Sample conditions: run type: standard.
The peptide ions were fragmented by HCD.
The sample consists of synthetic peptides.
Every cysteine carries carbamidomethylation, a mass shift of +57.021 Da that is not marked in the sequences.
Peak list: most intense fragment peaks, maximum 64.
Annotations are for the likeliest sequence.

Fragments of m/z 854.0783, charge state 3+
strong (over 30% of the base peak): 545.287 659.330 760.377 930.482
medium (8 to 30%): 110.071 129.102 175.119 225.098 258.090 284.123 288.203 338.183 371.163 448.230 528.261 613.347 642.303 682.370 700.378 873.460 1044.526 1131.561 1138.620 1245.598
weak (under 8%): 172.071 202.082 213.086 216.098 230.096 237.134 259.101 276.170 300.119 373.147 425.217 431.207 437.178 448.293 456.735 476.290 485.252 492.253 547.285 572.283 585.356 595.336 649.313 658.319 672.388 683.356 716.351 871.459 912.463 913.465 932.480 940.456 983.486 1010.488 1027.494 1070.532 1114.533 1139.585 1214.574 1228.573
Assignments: 760.38 = y6, 545.29 = y4, 930.48 = y8, 659.33 = y5, 528.26 = y4-NH3, 1044.53 = y9, 175.12 = y1, 1131.56 = y10, 613.35 = b5, 110.07 = imm(H), 700.38 = b6, 873.46 = y7, 225.10 = int. HS, 258.09 = int. PC, 1245.60 = y11, 642.30 = y5-NH3, 682.37 = b6-H2O, 288.20 = y2, 284.12 = int. PDA, 338.18 = int. TVH, 448.23 = y3, 983.49 = b9, 213.09 = int. PD, 216.10 = int. TN, 202.08 = int. NS, 485.25 = int. FTVH, 913.47 = y8-NH3, 1027.49 = y9-NH3, 912.46 = b8, 1114.53 = y10-NH3, 595.34 = b5-H2O, 300.12 = int. SPD, 476.29 = b4, 425.22 = int. TVHS, 259.10 = int. SNG, 1228.57 = y11-NH3, 649.31 = b13-H2O^2, 276.17 = b2, 683.36 = b6-NH3, 658.32 = b13^2, 172.07 = int. NG, 237.13 = int. VH, 1214.57 = b12, 1070.53 = b10, 492.25 = b9^2, 431.21 = y3-NH3, 456.74 = b8^2, 230.10 = int. PC-CO, 448.29 = a4, 437.18 = int. HSPD, 373.15 = int. NSNG
Plausible peptides:
* KFTVHSPDASSGTNSNGITNPCIR, probability 0.99
Chemical formula: C106H170N34O38S
Precursor mass error: -0.2 ppm
Cleavages seen: 19 of 23
Observed mass: 2559.213 Da
Order not shown by the fragments: K1-F2, T3-V4, P7-D8, S11-G12